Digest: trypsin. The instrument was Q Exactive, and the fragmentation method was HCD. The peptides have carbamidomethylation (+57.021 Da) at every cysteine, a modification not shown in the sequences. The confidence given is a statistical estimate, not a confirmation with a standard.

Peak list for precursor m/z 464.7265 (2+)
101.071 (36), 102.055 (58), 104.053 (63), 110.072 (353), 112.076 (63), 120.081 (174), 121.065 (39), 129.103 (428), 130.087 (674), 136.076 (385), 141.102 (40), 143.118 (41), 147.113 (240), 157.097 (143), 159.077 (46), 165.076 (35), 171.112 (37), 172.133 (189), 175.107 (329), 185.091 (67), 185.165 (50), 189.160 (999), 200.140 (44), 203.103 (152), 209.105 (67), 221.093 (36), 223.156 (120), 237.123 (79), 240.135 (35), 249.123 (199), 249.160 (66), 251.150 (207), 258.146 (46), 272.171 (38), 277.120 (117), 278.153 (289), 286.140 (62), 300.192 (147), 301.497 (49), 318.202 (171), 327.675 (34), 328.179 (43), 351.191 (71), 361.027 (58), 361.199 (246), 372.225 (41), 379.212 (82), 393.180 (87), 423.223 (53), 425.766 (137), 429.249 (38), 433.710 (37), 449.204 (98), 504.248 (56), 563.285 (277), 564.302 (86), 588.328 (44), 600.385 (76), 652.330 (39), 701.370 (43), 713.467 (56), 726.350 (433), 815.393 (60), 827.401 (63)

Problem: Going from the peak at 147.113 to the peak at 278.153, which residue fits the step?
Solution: A gap of 131.040 fits methionine (M), residue mass 131.040.

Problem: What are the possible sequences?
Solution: TTYGLDMK (confident, 99%)

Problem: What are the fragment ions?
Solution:
104.053  immonium M
129.103  y1-H2O
130.087  y1-NH3
136.076  immonium Y
147.113  y1
175.107  a2
185.091  b2-H2O
203.103  b2
278.153  y2
286.140  internal GLD
393.180  y3
449.204  internal YGLD
563.285  y5
726.350  y6
827.401  y7

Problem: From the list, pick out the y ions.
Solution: y1, y2, y3, y5, y6 and y7.

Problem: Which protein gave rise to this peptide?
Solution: T-complex protein 1 subunit beta (CCT2, A0A8V0YCP2, Gallus gallus), residues 486 to 493.

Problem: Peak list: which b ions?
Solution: b2.